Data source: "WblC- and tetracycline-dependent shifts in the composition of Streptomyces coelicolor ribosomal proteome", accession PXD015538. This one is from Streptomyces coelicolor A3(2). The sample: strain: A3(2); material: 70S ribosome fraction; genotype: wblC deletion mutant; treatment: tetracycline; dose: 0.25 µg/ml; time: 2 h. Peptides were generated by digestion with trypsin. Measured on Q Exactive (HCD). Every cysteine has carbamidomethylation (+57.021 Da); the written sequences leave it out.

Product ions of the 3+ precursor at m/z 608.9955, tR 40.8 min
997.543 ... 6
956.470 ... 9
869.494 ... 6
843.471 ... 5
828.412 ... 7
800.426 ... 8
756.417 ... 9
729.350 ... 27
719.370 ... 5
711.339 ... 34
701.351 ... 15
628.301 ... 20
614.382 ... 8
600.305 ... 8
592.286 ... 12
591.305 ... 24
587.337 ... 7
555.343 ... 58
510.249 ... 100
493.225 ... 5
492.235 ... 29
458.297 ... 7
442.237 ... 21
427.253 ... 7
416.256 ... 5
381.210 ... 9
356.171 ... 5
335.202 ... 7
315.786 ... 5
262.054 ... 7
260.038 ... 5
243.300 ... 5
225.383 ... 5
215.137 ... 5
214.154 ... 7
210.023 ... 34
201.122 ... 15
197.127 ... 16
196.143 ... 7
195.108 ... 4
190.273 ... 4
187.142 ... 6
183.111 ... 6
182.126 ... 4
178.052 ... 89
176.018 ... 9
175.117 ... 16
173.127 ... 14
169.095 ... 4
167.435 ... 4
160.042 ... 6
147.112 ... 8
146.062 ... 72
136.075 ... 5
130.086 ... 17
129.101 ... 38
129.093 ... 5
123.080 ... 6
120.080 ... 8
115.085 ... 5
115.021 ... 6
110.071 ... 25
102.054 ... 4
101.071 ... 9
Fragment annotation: 147.112 [y1 +K]; 458.297 [y4 +PTL]; 555.343 [y5 +P]; 335.202 [y6^2+ +N]; 756.417 [y7 +S]; 869.494 [y8 +L]; 997.543 [y9 +Q]; 442.237 [b4]; 628.301 [b6 +GE]; 729.350 [b7 +T]; 828.412 [b8 +V]; 956.470 [b9 +Q]; 129.101 [y1-H2O]; 130.086 [y1-NH3]; 711.339 [b7-H2O]; 356.171 [b7-H2O^2+]; 600.305 [a6]; 701.351 [a7]; 101.071 [imm(Q)]; 102.054 [imm(E)]
Top hit: ARVDGETVQLSNPPTLK (secure, 99%)
Modifications: none
Chemical formula: C78H133N23O27
Monoisotopic mass: 1823.9741 Da
Backbone bonds with an ion: 10 of 16
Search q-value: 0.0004
Organism: Streptomyces coelicolor
Neutral mass: 1823.965 Da
Residues whose order the peaks leave open: A1-D4, G5-E6, P14-L16